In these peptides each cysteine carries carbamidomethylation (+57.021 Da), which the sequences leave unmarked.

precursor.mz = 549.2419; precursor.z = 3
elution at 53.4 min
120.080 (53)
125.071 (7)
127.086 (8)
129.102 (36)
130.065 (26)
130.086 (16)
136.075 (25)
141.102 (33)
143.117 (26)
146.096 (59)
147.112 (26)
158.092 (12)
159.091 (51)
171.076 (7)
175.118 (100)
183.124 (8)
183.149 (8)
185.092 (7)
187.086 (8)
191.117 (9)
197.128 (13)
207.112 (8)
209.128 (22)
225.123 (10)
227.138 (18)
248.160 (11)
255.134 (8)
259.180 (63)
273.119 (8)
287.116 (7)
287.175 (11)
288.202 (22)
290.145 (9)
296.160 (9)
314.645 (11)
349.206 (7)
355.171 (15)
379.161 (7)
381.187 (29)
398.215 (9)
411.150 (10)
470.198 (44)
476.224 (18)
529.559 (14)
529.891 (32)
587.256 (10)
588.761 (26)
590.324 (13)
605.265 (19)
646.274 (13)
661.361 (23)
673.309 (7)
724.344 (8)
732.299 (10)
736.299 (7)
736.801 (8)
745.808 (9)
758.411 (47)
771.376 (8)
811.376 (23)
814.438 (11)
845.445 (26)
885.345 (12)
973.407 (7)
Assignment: [Delta:H(2)C(2)]-RGDDWNDREWDR - 90%
PTMs: an acetaldehyde adduct on the N-terminus
Theoretical neutral mass: 1644.7029 Da
Explained intensity: 33%
Bonds covered: 8 of 11
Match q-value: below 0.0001
From protein: Serrate RNA effector molecule homolog (SRRT, Q9BXP5)
Residues whose order the peaks leave open: G2-D3, W5-D7
Labelled peaks: 175.118 is y(1), 290.145 is y(2), 476.224 is y(3), 605.265 is y(4), 381.187 is y(5) 2+, 588.761 is y(8) 2+, 646.274 is y(9) 2+, 732.299 is y(11) 2+, 183.124 is b(1), 355.171 is b(3), 470.198 is b(4), 885.345 is b(7), 736.299 is b(11) 2+, 158.092 is y(1)-NH3, 273.119 is y(2)-NH3, 587.256 is y(4)-H2O, 973.407 is y(7)-NH3, 159.091 is imm(W), 736.801 is b(11) 2+ isotope

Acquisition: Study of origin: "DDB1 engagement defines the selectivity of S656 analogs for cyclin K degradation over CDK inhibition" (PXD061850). The origin of the sample is Homo sapiens. The sample: strain: OCI-AML5; material: cells. The proteins had been digested by trypsin. For these measurements the instrument was Q Exactive HF and fragmentation was done by HCD.